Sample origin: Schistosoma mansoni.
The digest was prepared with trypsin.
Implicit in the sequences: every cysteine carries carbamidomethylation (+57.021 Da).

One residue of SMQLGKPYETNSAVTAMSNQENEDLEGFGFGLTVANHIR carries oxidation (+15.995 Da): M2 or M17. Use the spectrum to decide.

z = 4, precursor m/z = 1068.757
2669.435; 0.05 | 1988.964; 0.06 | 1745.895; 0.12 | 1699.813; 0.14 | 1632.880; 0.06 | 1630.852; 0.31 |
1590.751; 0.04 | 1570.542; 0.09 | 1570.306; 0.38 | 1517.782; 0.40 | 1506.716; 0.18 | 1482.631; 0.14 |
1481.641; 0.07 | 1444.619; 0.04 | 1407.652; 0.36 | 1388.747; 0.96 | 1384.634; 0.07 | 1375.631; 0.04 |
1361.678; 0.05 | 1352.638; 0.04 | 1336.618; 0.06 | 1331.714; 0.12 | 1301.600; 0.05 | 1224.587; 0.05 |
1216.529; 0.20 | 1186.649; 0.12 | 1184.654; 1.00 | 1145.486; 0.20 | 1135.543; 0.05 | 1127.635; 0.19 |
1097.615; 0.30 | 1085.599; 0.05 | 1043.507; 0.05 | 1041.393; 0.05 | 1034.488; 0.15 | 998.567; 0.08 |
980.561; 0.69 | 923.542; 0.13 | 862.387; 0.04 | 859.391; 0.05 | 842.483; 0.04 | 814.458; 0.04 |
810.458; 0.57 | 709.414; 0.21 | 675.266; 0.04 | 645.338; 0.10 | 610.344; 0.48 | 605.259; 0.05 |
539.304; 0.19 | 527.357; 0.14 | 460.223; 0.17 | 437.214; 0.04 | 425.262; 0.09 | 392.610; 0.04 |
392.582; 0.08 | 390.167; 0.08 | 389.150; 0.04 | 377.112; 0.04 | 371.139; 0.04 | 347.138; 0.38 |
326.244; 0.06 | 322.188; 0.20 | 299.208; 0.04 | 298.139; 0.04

Compatible with b3 at 347.138, b13 at 1407.652 and b14 at 1506.716: M17. Not compatible: M2. So it is M17: SMQLGKPYETNSAVTAM(+15.99)SNQENEDLEGFGFGLTVANHIR.

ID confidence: almost certain
Peak labels:
  1184.654 y11
  1388.747 y13
  980.561 y9
  810.458 y7
  610.344 y5
  1517.782 y14
  347.138 b3
  1407.652 b13
  1630.852 y15
  709.414 y6
  1127.635 y10
  539.304 y4
  1506.716 b14
  460.223 b4
  1034.488 b9
  923.542 y8
  1745.895 y16
  1331.714 y12
  645.338 b6
  425.262 y3
  390.167 int. PYE
  1988.964 y18
  1336.618 b12
  1135.543 b10
  605.259 int. PYETN
  299.208 int. LGK
  1590.751 b15-NH3